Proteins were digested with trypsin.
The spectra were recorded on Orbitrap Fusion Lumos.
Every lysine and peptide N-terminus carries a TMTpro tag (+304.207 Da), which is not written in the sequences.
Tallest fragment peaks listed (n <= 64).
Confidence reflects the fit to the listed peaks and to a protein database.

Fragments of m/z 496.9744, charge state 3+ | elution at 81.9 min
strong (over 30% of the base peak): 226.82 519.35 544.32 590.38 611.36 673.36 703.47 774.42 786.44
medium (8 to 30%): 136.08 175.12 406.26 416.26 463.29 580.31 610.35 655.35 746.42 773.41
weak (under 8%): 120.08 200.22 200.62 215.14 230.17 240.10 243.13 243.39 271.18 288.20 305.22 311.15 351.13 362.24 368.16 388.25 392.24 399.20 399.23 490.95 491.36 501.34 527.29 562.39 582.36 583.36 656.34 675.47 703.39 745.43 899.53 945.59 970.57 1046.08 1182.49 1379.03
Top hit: TLALLEQQLR
Assignment confidence: 99%
Modifications: only the fixed ones; Chemical formula: C60[13C]7H118N16[15N]2O19; Monoisotopic mass: 1487.8996 Da; Share of listed intensity explained: 61%; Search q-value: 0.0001; Measured neutral mass: 1487.901 Da
Identified fragments:
175.12,y1
288.20,y2
416.26,y3
544.32,y4
673.36,y5
786.44,y6
899.53,y7
970.57,y8
406.26,b1
519.35,b2
590.38,b3
703.47,b4
945.59,b6
271.18,y2-NH3
399.23,y3-NH3
527.29,y4-NH3
655.35,y5-H2O
656.34,y5-NH3
501.34,b2-H2O
562.39,a3
675.47,a4
215.14,int. LE-CO
243.13,int. LE
305.22,intact tag